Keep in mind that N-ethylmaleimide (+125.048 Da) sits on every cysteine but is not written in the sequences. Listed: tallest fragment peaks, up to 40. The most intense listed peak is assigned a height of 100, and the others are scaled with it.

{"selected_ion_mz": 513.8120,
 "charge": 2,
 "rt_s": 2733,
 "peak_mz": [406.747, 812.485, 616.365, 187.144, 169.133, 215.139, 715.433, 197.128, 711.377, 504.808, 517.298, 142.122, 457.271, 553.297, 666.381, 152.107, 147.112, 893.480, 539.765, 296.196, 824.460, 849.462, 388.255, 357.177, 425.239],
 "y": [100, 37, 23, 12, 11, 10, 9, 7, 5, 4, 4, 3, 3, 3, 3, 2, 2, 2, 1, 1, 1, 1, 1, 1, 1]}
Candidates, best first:
1. LTPVVEQIK (99%)
Mass error: -2.6 ppm; Bonds covered: 7 of 8; Observed mass: 1025.609 Da; Residues whose order the peaks leave open: Q7-I8
Annotation: y7^2 406.747; y7 812.485; y5 616.365; a2 187.144; b2 215.139; y6 715.433; b2-H2O 197.128; precursor-H2O^2 504.808; y4 517.298; y8^2 457.271; int PVVEQ 553.297; int PVVEQI 666.381; y1 147.112; int PVV 296.196; y3 388.255; int VEQ 357.177; int PVVE 425.239

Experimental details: Species in the dataset: Yarrowia lipolytica and Rhodotorula toruloides. The sample: strain: IFO0880; material: cells; method: label-free data-dependent acquisition, Orbitrap Fusion Lumos. The sample was digested using trypsin. Tandem mass spectra were obtained by HCD.